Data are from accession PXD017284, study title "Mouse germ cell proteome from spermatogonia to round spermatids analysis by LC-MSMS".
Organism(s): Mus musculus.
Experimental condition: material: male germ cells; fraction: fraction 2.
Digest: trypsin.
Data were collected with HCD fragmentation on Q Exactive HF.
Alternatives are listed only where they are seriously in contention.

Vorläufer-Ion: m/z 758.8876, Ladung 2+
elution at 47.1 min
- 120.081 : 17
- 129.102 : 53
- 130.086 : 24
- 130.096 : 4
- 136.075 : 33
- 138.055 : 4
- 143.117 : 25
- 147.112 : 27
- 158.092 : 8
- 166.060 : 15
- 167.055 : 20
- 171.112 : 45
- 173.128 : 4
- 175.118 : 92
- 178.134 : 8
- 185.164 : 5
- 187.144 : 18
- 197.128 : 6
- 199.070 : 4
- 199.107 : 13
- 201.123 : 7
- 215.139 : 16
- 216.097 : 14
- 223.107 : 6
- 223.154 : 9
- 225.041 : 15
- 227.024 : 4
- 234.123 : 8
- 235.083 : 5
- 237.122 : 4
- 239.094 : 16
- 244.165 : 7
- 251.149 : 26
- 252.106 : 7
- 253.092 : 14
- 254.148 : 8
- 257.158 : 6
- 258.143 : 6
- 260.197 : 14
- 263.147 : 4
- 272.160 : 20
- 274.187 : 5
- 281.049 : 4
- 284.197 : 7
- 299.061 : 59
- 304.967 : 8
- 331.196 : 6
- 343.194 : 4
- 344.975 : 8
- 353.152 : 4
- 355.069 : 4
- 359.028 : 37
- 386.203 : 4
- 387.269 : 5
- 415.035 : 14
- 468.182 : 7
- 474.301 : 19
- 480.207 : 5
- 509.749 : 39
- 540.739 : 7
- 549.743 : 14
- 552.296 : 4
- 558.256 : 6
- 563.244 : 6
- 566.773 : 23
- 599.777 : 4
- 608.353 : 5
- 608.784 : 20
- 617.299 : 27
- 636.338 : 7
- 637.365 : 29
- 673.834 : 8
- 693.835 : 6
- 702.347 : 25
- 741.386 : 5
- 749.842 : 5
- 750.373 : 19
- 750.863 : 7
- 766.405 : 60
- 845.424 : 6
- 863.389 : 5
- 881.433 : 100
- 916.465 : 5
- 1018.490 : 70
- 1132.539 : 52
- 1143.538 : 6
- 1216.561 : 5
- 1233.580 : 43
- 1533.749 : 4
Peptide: IGITNHDEYSLVR (high, 99%)
Modified residues: none; Molecular formula: C66H105N19O22; Monoisotopic mass: 1515.7682 Da; Precursor mass error: -4.9 ppm; Organism: Mus musculus; Precursor neutral mass: 1515.761 Da
Annotation: 136.08 -> Y immonium; 143.12 -> a(2); 158.09 -> y(1)-NH3; 171.11 -> b(2); 173.13 -> int SL-CO; 175.12 -> y(1); 187.14 -> int IT-CO; 197.13 -> int IT-H2O; 201.12 -> int SL; 215.14 -> int IT; 216.10 -> int TN; 252.11 -> int NH; 253.09 -> int HD; 254.15 -> int GIT-H2O; 257.16 -> y(2)-NH3; 272.16 -> int GIT; 274.19 -> y(2); 284.20 -> b(3); 386.20 -> int GITN; 387.27 -> y(3); 468.18 -> int TNHD; 474.30 -> y(4); 509.75 -> y(8) 2+; 558.26 -> y(9)-NH3 2+; 566.77 -> y(9) 2+; 608.35 -> a(6); 608.78 -> y(10)-NH3 2+; 617.30 -> y(10) 2+; 636.34 -> b(6); 637.37 -> y(5); 673.83 -> y(11) 2+; 693.84 -> y(12)-NH3 2+; 702.35 -> y(12) 2+; 750.37 -> parent-NH3 2+; 766.41 -> y(6); 863.39 -> b(8)-NH3; 881.43 -> y(7); 1018.49 -> y(8); 1132.54 -> y(9); 1216.56 -> y(10)-NH3; 1233.58 -> y(10)